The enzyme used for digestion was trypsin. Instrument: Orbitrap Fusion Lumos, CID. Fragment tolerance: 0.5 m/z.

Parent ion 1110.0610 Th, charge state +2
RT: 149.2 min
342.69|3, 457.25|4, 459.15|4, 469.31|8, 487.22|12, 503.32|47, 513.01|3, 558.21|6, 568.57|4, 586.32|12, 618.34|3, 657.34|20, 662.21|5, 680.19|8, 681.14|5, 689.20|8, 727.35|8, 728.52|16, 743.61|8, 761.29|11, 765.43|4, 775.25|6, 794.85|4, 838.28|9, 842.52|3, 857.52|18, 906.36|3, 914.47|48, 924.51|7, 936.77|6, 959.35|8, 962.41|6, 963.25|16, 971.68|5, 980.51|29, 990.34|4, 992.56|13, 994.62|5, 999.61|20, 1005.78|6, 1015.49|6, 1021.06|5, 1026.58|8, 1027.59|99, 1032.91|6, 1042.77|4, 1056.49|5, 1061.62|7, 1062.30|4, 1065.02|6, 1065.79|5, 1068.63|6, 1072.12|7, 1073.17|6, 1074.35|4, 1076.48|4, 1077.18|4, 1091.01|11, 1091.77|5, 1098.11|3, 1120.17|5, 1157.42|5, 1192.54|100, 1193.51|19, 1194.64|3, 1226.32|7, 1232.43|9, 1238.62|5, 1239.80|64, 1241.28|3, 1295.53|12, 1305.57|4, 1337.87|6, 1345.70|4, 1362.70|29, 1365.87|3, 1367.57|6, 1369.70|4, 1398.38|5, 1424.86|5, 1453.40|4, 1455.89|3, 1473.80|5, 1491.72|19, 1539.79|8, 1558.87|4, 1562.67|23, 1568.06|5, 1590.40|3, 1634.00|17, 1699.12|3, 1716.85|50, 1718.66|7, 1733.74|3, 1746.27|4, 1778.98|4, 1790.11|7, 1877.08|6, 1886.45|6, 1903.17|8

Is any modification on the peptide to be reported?
Yes (a TMT 6/10/11-plex tag on the N-terminus).

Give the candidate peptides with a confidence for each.
[TMT6plex]-SLGVAAEGIPDQYADGEAAR
Assignment confidence: 99%
Next best: none

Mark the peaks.
- y5, 503.32
- y6, 618.34
- y7, 689.20
- y9, 980.51
- y11, 1192.54
- y12, 1305.57
- y13, 1362.70
- y14, 1491.72
- y15, 1562.67
- b3, 487.22
- b4, 586.32
- b5, 657.34
- b6, 728.52
- b7, 857.52
- b8, 914.47
- b9, 1027.59
- b11, 1239.80
- b15, 1716.85
- y9-H2O, 962.41
- y13-NH3, 1345.70
- b3-H2O, 469.31
- a9, 999.61
- y11 isotope, 1193.51